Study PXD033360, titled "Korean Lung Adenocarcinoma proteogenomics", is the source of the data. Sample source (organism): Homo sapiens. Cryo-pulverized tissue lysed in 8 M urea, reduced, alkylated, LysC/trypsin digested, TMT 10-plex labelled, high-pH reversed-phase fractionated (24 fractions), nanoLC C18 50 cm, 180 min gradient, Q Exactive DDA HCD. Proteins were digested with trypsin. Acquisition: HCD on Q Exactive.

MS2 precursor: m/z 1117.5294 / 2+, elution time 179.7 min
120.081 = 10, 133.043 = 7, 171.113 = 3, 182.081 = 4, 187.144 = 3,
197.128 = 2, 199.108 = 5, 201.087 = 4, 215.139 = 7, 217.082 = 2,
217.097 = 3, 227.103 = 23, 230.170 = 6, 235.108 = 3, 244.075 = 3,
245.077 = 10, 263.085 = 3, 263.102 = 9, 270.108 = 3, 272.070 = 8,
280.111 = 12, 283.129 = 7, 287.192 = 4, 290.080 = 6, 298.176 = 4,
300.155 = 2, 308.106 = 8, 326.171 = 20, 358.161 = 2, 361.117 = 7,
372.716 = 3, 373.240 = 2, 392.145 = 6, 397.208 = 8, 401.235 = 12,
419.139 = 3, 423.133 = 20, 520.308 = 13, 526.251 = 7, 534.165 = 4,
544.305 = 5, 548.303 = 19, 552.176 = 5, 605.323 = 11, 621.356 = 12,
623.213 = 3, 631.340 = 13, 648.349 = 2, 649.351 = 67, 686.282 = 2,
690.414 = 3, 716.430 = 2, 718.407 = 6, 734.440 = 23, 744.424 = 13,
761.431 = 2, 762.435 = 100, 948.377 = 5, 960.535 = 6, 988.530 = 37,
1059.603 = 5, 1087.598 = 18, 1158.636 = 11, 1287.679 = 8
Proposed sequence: [+229.1629]-GNFTLPEVAEC[+57.0215]FDEITY (0.99)
PTMs: a TMT 6/10/11-plex tag on the N-terminus and carbamidomethylation on C11
Formula: C98[13C]4H149N20[15N]O33S
Monoisotopic mass: 2233.0452 Da
Error: -0.4 ppm
Share of listed intensity explained: 90%
Protein: Heterogeneous nuclear ribonucleoprotein U (HNRNPU, Q00839)
Organism: Homo sapiens
Stretches of unproven order: P6-E7, C11-I15
Fragment assignments: 182.081 -> y1, 283.129 -> y2, 287.192 -> b1, 401.235 -> b2, 548.303 -> b3, 649.351 -> b4, 762.435 -> b5, 988.530 -> b7, 1087.598 -> b8, 1158.636 -> b9, 1287.679 -> b10, 631.340 -> b4-H2O, 744.424 -> b5-H2O, 373.240 -> a2, 520.308 -> a3, 621.356 -> a4, 734.440 -> a5, 960.535 -> a7, 1059.603 -> a8, 171.113 -> internal-VA, 187.144 -> internal-TL-CO, 197.128 -> internal-TL-H2O, 199.108 -> internal-PE-CO, 201.087 -> internal-AE, 215.139 -> internal-TL, 217.082 -> internal-DE-CO, 227.103 -> internal-PE, 235.108 -> internal-FD-CO, 245.077 -> internal-DE, 263.102 -> internal-FD, 272.070 -> internal-EC[+57.0215]-H2O, 280.111 -> internal-C[+57.0215]F-CO, 290.080 -> internal-EC[+57.0215], 300.155 -> internal-EVA, 308.106 -> internal-C[+57.0215]F, 326.171 -> internal-PEV, 358.161 -> internal-DEI, 361.117 -> internal-AEC[+57.0215], 392.145 -> internal-FDE, 397.208 -> internal-PEVA, 423.133 -> internal-C[+57.0215]FD, 526.251 -> internal-PEVAE, 552.176 -> internal-EC[+57.0215]FD, 686.282 -> internal-PEVAEC[+57.0215], 120.081 -> Imm-F, 133.043 -> Imm-C(cam), 230.170 -> intact tag